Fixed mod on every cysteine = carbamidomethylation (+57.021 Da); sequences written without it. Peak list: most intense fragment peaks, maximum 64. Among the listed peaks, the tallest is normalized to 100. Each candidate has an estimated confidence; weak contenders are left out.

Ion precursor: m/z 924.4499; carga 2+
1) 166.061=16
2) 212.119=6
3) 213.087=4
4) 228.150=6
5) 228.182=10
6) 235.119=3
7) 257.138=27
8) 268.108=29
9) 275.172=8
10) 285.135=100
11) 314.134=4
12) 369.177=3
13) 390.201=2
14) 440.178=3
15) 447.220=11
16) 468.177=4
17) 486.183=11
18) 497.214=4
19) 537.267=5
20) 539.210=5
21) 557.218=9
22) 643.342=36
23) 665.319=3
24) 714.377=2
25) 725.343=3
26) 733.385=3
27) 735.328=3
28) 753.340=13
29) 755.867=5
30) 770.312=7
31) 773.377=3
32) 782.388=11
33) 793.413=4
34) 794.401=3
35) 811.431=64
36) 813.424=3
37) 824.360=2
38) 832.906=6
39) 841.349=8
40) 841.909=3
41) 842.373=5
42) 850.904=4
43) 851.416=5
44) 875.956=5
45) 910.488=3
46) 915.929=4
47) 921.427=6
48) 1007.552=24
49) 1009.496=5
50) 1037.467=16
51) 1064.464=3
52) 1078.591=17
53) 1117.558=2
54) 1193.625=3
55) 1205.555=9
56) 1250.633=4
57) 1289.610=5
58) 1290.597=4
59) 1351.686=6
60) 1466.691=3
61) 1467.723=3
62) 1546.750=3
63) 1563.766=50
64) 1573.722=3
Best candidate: FHPDTGDAPVPAPVGDQK [0.99]
Calculated mass: 1846.8850 Da | Intensity explained: 74% | Protein's organism: Equus caballus
Peak identities: 285.135 = b2; 811.431 = y8; 1563.766 = y16; 643.342 = y6; 257.138 = a2; 1007.552 = y10; 1078.591 = y11; 1037.467 = b10; 782.388 = y16++; 486.183 = int. PDTGD; 447.220 = y4; 557.218 = int. PDTGDA; 1205.555 = b12; 841.349 = b8; 275.172 = y2; 770.312 = b7; 1351.686 = y14; 537.267 = int. PAPVGD; 1250.633 = y13; 497.214 = b4; 915.929 = p-NH3++; 213.087 = int. PD; 314.134 = int. PDT; 793.413 = y8-H2O; 1573.722 = b16; 725.343 = y15-NH3++; 369.177 = int. PVGD; 794.401 = y8-NH3; 1193.625 = y12; 841.909 = y17-H2O++; 1546.750 = y16-NH3; 235.119 = int. HP; 773.377 = y16-H2O++; 714.377 = y7; 390.201 = y3

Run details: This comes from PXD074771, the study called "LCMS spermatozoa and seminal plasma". In terms of species, the sample is from Equus caballus. The digesting enzyme was trypsin. Precursors were fragmented using HCD; instrument: Q Exactive HF.